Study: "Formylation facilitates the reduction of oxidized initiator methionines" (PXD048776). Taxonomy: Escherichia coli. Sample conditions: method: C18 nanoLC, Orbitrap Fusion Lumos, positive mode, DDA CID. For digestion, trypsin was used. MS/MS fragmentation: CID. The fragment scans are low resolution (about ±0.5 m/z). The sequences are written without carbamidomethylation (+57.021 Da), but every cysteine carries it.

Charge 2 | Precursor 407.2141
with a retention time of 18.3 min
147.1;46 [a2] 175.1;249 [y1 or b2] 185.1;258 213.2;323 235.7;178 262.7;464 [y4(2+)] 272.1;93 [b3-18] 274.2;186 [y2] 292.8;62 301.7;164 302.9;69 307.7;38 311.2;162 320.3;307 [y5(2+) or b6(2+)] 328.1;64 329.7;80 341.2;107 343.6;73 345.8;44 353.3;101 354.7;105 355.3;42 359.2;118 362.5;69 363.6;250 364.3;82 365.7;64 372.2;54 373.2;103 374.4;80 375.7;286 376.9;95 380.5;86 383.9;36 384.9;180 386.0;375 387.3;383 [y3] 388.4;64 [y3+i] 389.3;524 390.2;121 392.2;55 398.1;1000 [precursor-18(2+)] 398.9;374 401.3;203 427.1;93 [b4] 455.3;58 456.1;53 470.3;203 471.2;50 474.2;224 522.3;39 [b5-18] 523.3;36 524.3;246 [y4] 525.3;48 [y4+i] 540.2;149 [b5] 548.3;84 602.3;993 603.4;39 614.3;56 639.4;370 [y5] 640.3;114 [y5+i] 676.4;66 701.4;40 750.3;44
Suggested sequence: SSDHLVR
How sure: 99%
PTMs: none; Share of listed intensity explained: 36%; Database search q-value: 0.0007